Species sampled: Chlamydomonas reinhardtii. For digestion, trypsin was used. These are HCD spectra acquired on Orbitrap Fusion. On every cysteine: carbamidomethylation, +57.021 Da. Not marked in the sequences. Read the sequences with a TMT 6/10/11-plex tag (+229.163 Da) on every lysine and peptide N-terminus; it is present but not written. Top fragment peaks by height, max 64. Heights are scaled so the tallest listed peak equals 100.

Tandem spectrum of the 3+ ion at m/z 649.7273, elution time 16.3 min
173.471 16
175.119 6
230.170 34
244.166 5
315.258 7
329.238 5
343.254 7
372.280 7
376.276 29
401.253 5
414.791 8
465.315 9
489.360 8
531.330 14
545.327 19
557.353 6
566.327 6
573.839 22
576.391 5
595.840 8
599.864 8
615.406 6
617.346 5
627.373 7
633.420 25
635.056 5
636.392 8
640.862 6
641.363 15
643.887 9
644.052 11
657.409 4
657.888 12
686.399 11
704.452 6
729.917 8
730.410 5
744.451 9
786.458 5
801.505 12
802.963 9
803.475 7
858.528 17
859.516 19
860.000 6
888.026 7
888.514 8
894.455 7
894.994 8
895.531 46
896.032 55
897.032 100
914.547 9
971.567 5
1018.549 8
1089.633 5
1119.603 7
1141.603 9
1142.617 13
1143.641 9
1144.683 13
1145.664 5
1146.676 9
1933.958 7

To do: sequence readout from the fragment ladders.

Precursor m/z = 649.7273, charge = 3+, neutral mass = 1946.160 Da.

Series: y; read from: C-terminus; start: water plus a proton (19.018):
y1 376.276: +357.258 = K(+229.16)
y2 489.360: +113.084 = L/I
y3 576.391: +87.031 = S
y4 633.420: +57.029 = G
y5 704.452: +71.032 = A
y6 801.505: +97.053 = P
y7 858.528: +57.023 = G
y8 1018.549: +160.021 = C(+57.02)
y9 1119.603: +101.054 = T
Difference between MH+ and the last y ion: 827.56 = residues left unassigned

b fragments, read from the N-terminus, starting with one proton (1.007):
b1 343.254: +342.247 = L/I with the terminal +229.16
b 1146.676: +803.422 = residues left unassigned

From b 343.254, y 1119.603 and the neutral mass: 485.32 = a gap that could be K(+229.16) + Q

Result: L<gap 485.32>TCGPAGSLK, incomplete where a mass is shown. Read L as L or I.

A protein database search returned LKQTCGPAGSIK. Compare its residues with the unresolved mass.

- K(+229.16)Q: calculated 485.316, observed 485.32
Whole peptide: calculated 1946.159 Da, measured 1946.160.

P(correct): 0.99
Assignments: y1+ = 376.276, y2+ = 489.360, y3+ = 576.391, y4+ = 633.420, y5+ = 704.452, y6+ = 801.505, y6++ = 401.253, y7+ = 858.528, y8+ = 1018.549, y9+ = 1119.603, y11++ = 802.963, b1+ = 343.254, b3++ = 414.791, b4++ = 465.315, b5++ = 545.327, b6+ = 1146.676, b6++ = 573.839, b8++ = 657.888, b9++ = 686.399, b10++ = 729.917, b11++ = 786.458, y4-H2O+ = 615.406, a1+ = 315.258, precursor-NH3+++ = 644.052, tag ion = 230.170